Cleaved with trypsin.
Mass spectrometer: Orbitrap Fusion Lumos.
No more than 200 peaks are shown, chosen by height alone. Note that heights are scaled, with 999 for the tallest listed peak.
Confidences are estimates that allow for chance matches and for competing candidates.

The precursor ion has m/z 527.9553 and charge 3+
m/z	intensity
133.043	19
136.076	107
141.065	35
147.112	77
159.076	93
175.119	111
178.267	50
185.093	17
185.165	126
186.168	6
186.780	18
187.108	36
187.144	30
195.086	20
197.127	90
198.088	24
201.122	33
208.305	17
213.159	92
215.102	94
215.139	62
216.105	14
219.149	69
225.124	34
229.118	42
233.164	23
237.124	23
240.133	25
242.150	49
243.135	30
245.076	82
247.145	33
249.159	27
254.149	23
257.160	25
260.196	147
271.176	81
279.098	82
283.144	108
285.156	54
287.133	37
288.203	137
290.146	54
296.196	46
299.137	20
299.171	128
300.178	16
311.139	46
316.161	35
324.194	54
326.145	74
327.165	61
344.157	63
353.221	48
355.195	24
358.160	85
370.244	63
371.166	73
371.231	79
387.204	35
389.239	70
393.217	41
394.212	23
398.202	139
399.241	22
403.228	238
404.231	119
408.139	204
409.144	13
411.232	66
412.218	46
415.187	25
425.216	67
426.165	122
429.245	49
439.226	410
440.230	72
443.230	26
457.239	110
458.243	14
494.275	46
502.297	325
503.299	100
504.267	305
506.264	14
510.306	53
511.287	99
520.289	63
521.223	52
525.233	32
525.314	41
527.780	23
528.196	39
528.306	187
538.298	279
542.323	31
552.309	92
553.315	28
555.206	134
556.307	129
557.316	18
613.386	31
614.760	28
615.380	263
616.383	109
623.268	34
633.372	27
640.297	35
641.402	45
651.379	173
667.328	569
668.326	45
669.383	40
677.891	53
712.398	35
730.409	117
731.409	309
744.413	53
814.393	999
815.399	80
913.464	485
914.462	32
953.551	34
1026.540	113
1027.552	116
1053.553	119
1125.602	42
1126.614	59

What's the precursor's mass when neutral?
1580.844 Da, obtained as 3 × (m/z − 1.00728).

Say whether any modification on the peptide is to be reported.
No, none.

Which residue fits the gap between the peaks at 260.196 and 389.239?
The residue matching the gap of 129.043 is glutamate (E), residue mass 129.043.

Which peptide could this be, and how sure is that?
GTGGAFVLVLYDELK, 0.98

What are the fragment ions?
mz,ion
147.112,y1 +K
260.196,y2 +L
389.239,y3 +E
504.267,y4 +D
667.328,y5 +Y
712.398,y13 2+
159.076,b2 +GT
344.157,b5 +GGA
371.231,y3-H2O
141.065,b2-H2O
198.088,b3-H2O
326.145,b5-H2O
316.161,a5
136.076,Imm-Y
668.326,y5 iso1

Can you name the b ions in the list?
b2 and b5.

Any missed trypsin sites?
Missed cleavages: none.